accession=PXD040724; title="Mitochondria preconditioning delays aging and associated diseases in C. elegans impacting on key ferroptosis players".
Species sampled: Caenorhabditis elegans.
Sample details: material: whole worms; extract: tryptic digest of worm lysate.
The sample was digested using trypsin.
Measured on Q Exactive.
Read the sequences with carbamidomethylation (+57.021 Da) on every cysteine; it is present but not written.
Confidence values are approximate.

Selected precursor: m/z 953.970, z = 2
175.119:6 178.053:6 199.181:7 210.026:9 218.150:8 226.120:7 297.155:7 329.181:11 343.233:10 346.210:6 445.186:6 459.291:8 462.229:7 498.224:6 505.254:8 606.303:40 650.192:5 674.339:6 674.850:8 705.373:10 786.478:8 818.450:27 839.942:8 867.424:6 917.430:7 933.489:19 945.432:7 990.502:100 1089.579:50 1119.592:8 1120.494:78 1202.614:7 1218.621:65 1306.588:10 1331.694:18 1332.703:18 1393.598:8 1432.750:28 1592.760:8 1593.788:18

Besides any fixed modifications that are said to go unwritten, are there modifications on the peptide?
No reportable modification.

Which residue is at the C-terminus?
Residue: arginine (R).

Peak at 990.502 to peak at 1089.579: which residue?
Measured gap 99.077 versus residue mass 99.068: a match to valine (V).

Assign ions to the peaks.
175.12 = y1; 505.25 = y4; 606.30 = y5; 705.37 = y6; 818.45 = y7; 933.49 = y8; 990.50 = y9; 1089.58 = y10; 1218.62 = y11; 1331.69 = y12; 1432.75 = y13; 1592.76 = y14; 917.43 = b9; 867.42 = y16-NH3(2+); 226.12 = b3-H2O; 297.16 = b4-H2O; 1332.70 = y12 M+1

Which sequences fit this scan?
VGSACTLEVGDLVTGCIR (very high)

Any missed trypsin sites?
No.